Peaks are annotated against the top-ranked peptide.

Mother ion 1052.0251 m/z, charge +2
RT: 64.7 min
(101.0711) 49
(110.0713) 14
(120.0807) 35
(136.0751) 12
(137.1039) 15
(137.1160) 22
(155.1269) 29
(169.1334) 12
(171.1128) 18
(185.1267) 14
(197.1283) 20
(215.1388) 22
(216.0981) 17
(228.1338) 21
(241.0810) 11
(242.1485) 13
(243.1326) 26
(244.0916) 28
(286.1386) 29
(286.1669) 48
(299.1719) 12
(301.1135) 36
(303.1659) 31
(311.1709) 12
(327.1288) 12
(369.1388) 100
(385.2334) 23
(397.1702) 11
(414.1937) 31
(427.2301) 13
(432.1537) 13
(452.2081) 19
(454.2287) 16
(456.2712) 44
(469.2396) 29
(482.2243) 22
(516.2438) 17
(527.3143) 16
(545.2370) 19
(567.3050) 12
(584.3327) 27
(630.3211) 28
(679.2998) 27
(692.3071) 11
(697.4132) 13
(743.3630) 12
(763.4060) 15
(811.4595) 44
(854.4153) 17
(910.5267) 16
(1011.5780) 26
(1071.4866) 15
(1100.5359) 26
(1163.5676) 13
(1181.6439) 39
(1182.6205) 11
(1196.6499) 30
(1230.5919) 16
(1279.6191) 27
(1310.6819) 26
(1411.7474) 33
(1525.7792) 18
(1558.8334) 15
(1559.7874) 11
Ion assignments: 155.1269 (y1 +K[+8.0142]) | 286.1669 (y2 +M) | 385.2334 (y3 +V) | 456.2712 (y4 +A) | 584.3327 (y5 +Q) | 697.4132 (y6 +L) | 811.4595 (y7 +N) | 910.5267 (y8 +V) | 1011.5780 (y9 +T) | 1196.6499 (y11 +GQ) | 1310.6819 (y12 +N) | 1411.7474 (y13 +T) | 1558.8334 (y14 +F) | 171.1128 (b2 +LG) | 286.1386 (b3 +D) | 414.1937 (b4 +Q) | 545.2370 (b5 +M) | 692.3071 (b6 +F) | 137.1160 (y1-H2O) | 567.3050 (y5-NH3) | 397.1702 (b4-NH3) | 299.1719 (internal-QAV) | 301.1135 (internal-GDQ) | 427.2301 (internal-NLQA) | 432.1537 (internal-GDQM) | 101.0711 (imm Q) | 120.0807 (imm F)
Top candidate: LGDQMFTNGQTVNLQAVMK[+8.0142]
Conf.: firm
Not ruled out: none
PTMs: a heavy SILAC label on K19; Chemical formula: C83[13C]6H147N23[15N]2O29S2; Monoisotopic mass: 2102.0380 Da; Precursor mass error: -1.1 ppm; Matched intensity: 47%; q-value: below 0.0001; Organism: Homo sapiens; Measured neutral mass: 2102.036 Da

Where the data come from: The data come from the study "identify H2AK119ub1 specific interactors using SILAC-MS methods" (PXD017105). Organism of origin: Homo sapiens. SILAC-labelled 293T nuclear extract; pull-down with biotinylated H2A or H2AK119ub1 mononucleosomes on streptavidin beads; light and heavy eluates combined, in-gel digested; nano-LC-MS/MS on Easy nLC 1000 with Q Exactive. Recorded for this sample: strain: HEK293T; material: nuclear extract pull-down; extract: mononucleosome pull-down, in-gel digest; bait: H2AK119ub1 mononucleosome and unmodified H2A mononucleosome mixed. The protease here was trypsin. Precursors were fragmented using HCD; instrument: Q Exactive.